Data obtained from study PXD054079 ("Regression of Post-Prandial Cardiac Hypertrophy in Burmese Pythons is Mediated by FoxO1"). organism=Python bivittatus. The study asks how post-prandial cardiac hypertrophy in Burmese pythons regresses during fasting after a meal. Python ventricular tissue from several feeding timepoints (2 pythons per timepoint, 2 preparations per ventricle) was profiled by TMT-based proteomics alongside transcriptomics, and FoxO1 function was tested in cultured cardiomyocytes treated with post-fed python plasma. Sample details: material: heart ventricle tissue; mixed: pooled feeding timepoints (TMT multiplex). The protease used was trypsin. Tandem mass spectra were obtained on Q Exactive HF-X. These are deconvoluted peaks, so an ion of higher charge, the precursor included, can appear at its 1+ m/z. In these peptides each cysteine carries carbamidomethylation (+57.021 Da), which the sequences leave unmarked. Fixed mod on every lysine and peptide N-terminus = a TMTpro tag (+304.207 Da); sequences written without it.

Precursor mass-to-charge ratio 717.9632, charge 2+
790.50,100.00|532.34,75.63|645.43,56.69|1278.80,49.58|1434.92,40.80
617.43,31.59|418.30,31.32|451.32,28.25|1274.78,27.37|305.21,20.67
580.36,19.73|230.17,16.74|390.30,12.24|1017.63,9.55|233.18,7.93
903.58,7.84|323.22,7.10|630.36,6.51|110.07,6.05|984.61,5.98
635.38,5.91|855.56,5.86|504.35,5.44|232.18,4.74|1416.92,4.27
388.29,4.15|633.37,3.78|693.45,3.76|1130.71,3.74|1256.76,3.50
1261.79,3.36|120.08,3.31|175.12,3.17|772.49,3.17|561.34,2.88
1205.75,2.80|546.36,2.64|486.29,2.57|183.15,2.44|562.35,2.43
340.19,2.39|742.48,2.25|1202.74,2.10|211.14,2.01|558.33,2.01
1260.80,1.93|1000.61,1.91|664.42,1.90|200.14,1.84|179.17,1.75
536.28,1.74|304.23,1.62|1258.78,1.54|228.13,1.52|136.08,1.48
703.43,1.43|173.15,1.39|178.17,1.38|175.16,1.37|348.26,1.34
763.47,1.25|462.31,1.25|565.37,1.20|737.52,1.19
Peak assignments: y4 790.50; b2 532.34; b3 645.43; precursor 1434.92; a3 617.43; b1 418.30; y1 451.32; intact tag 305.21; y2 580.36; a1 390.30; y6 1017.63; y5 903.58; b6 984.61; b5 855.56; a2 504.35; y3 693.45; y4-H2O 772.49; internal-IP-CO 183.15; y2-H2O 562.35; internal-PIE 340.19; b4 742.48; internal-IP 211.14; y6-NH3 1000.61; internal-NI-CO 200.14; internal-NI 228.13
Ranked matches:
1. LNIPIEK | 70%
2. LNLPIEK | 15%
3. INIPLEK | 15%
Observed mass: 1433.912 Da